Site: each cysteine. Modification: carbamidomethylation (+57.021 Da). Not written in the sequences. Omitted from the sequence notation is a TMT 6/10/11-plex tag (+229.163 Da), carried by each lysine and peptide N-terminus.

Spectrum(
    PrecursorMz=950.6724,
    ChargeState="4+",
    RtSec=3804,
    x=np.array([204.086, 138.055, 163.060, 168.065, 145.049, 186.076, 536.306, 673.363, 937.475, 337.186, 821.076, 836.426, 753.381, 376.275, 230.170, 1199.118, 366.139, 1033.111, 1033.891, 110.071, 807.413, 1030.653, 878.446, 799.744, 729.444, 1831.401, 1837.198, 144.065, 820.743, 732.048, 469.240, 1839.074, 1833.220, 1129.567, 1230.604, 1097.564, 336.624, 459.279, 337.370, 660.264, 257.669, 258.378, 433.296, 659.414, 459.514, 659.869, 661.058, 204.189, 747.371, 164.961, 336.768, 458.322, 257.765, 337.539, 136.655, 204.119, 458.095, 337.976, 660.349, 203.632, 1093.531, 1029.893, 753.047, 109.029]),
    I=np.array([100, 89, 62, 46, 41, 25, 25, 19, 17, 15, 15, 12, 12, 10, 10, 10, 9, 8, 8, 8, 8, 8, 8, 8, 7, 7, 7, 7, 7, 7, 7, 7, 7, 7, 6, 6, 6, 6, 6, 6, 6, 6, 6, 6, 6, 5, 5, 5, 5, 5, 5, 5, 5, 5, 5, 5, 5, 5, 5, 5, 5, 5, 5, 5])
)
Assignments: y1 +K 376.275; y2 +C 536.306; y3 +H 673.363; y3²⁺ 337.186; y4 +Y 836.426; y5 +T 937.475; y5²⁺ 469.240; b5 807.413; b6 +A 878.446; b8 +SQ 1093.531; HexNAc fragment oxonium 138.055; HexNAc fragment oxonium 144.065; HexNAc-2H2O oxonium 168.065; HexNAc-H2O oxonium 186.076; HexNAc oxonium 204.086; HexHexNAc oxonium 366.139; Y0³⁺ 753.047; Y1³⁺ 820.743; Y1²⁺ 1230.604; imm H 110.071; cleaved tag 230.170; Y0³⁺+i 753.381; Y1³⁺+i 821.076
Possible identities:
  LM[Oxidation]STEASQN[Glycan:HexNAc2Hex7]ITYHCK picked at isotope +2, probability 90%
Calculated mass: 3796.6569 Da; Bonds covered: 8 of 14; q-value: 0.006; Protein match: Collagen alpha-1(I) chain (Col1a1, P11087); Neutral mass: 3798.660 Da (M+2 peak); Order not fixed by the main ion series: L1-E5, S7-Q8, N9-I10

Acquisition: Sample source (organism): Mus musculus. Experimental condition: material: primary lung fibroblasts; tmt channels: control, hypoosmotic, hyperosmotic, low temperature, high temperature (duplicates) mixed in one run. Cleaved with trypsin. Fragmentation by HCD; spectra measured on Q Exactive.